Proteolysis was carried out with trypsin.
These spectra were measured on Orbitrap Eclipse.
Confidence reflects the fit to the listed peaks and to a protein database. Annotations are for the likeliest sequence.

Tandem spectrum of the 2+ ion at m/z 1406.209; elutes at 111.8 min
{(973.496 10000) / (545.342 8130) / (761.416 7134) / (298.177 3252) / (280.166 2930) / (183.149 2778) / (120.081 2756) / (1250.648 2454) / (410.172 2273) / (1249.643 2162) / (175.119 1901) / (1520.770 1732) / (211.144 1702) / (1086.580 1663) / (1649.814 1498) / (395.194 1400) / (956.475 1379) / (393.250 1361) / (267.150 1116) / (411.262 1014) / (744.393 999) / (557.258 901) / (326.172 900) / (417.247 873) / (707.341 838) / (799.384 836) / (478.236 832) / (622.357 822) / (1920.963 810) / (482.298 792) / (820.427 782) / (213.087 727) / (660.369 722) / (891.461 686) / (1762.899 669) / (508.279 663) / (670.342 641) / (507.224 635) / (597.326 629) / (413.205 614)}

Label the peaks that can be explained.
175.119	y1 +R
417.247	y3 +LE
545.342	y4 +K
660.369	y5 +D
761.416	y6 +T
973.496	y8 +PD
1086.580	y9 +I
1249.643	y10 +Y
1520.770	y13 +N[Deamidated]GV
1649.814	y14 +E
1762.899	y15 +I
1920.963	y17 +GT
410.172	b3 +FFD
507.224	b4 +P
707.341	b6 +LS
820.427	b7 +L
891.461	b8 +A
744.393	y6-NH3
956.475	y8-NH3
267.150	a2
183.149	int PL-CO
211.144	int PL
213.087	int DP
280.166	int PLS-H2O
298.177	int PLS
326.172	int DPL
411.262	int PLSL
413.205	int DPLS
482.298	int PLSLA
557.258	int PDTDK
670.342	int PDTDKL
120.081	immonium F
1250.648	y10 isotope

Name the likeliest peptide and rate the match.
* FFDPLSLAGTIEN[Deamidated]GVYIPDTDKLER (90%)

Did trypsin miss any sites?
The count is 1, after K22.

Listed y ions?
y1, y3, y4, y5, y6, y8, y9, y10, y13, y14, y15 and y17.